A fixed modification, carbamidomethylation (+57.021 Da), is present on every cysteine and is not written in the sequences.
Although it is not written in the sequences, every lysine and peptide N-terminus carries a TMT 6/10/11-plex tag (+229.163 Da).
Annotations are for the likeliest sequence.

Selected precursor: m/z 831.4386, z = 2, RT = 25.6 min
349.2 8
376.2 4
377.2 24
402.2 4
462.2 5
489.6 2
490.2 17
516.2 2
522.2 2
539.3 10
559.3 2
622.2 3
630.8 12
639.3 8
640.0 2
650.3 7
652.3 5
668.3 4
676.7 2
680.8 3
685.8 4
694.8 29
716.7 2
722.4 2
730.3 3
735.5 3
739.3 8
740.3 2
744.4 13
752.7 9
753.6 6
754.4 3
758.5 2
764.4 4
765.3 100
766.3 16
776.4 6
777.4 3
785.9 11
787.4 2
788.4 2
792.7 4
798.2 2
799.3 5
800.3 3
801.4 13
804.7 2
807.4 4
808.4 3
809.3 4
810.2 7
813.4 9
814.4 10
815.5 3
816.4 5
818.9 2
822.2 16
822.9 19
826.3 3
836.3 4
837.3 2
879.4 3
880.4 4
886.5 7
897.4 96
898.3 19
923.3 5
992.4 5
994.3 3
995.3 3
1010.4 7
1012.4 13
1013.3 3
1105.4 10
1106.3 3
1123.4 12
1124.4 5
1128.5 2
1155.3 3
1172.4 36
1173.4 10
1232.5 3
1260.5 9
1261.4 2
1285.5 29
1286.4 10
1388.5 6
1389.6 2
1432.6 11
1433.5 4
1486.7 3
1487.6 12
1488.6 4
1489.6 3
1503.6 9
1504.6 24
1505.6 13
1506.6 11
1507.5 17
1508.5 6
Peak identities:
402.2: y3 +QVR
539.3: y4 +H
652.3: y5 +L
739.3: y6 +S
826.3: y7 +S
897.4: y8 +A
1012.4: y9 +D
1172.4: y10 +C
1285.5: y11 +I
377.2: b1 +F
490.2: b2 +I
650.3: b3 +C
765.3: b4 +D
836.3: b5 +A
923.3: b6 +S
1010.4: b7 +S
1123.4: b8 +L
1260.5: b9 +H
630.8: b9++
1388.5: b10 +Q
694.8: b10++
1487.6: b11 +V
744.4: b11++
809.3: y7-NH3
879.4: y8-H2O
880.4: y8-NH3
994.3: y9-H2O
1155.3: y10-NH3
992.4: b7-H2O
1105.4: b8-H2O
349.2: a1
462.2: a2
622.2: a3
1232.5: a9
822.2: p-H2O++
740.3: y6 isotope
766.3: b4 isotope
837.3: b5 isotope
898.3: y8 isotope
1013.3: y9 isotope
1106.3: b8-H2O isotope
1124.4: b8 isotope
1173.4: y10 isotope
1261.4: b9 isotope
1286.4: y11 isotope
1389.6: b10 isotope
1488.6: b11 isotope
Candidates, best first:
  FICDASSLHQVR	0.99
Modified residues: only the fixed ones | Calculated monoisotopic mass: 1660.8558 Da | Mass error: +4.1 ppm | Explained intensity: 67% | Backbone bonds with an ion: 11 of 11 | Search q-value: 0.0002 | From protein: Translational activator of cytochrome c oxidase 1 (TACO1, Q9BSH4) | Position in protein: 232-243 | Species: Homo sapiens | Precursor neutral mass: 1660.863 Da | Order not shown by the fragments: none

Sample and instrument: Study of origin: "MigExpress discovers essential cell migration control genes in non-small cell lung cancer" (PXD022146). The sample was obtained from Homo sapiens. Recorded for this sample: material: cultured cells (cell lysate); medium: RPMI with 10% FBS. The proteins were cleaved with trypsin. Spectra were recorded on Orbitrap Fusion Lumos using CID fragmentation. Fragment masses are of low resolution, good to about 0.5 m/z.